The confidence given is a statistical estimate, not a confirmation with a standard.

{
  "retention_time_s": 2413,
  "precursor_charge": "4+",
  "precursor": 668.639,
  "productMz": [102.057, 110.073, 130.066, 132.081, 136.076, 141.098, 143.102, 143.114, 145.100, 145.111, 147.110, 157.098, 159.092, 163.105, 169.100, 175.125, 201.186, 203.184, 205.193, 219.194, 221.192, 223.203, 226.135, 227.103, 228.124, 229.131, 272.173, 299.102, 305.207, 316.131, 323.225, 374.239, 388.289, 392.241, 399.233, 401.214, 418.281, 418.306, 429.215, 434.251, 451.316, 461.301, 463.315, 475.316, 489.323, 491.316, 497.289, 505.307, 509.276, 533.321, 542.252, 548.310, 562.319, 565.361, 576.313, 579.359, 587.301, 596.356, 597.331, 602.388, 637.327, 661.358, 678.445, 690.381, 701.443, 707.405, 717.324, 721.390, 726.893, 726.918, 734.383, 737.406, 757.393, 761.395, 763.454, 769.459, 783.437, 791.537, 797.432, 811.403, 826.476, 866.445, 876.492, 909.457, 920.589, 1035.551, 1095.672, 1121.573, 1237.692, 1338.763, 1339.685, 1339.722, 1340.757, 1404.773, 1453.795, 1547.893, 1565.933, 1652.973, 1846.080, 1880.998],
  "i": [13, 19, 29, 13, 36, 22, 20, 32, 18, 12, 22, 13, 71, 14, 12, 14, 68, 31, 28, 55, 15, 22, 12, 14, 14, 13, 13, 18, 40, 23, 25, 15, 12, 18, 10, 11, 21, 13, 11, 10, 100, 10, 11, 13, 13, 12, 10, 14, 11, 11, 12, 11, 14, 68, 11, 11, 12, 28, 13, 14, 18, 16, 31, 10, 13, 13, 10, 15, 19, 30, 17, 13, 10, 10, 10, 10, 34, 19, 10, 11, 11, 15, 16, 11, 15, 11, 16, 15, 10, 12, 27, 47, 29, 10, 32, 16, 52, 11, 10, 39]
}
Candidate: [iTRAQ8plex]-SVDGK[iTRAQ8plex]EDLIWELLNK[iTRAQ8plex] (prob. 99%)
PTMs: an iTRAQ 8-plex tag on the N-terminus, an iTRAQ 8-plex tag on K5 and an iTRAQ 8-plex tag on K15
Theoretical neutral mass: 2670.5360 Da
Intensity explained: 27%
Cleavages seen: 10 of 14
From protein: Lactotransferrin (LTF, A0ABI7ZHK1)
Protein positions: 278-292
Species: Felis catus
Residues the ladder does not order: D3-K5, E6-D7, I9-W10
Peaks accounted for: W immonium = 159.09, b1 = 392.24, int IWE = 429.22, y1 = 451.32, a2 = 463.32, b2 = 491.32, y2 = 565.36, b7-H2O++ = 661.36, y3 = 678.45, b8++ = 726.92, y4 = 791.54, b10++ = 876.49, y5 = 920.59, b5 = 1095.67, b7 = 1339.72, b9-H2O = 1547.89, b11 = 1881.00

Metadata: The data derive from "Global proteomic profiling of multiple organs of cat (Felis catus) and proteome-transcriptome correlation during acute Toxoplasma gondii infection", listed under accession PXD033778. Source species: Felis catus. Recorded for this sample: time: 7 days post-infection. enzyme=trypsin. Instrument | TripleTOF 5600.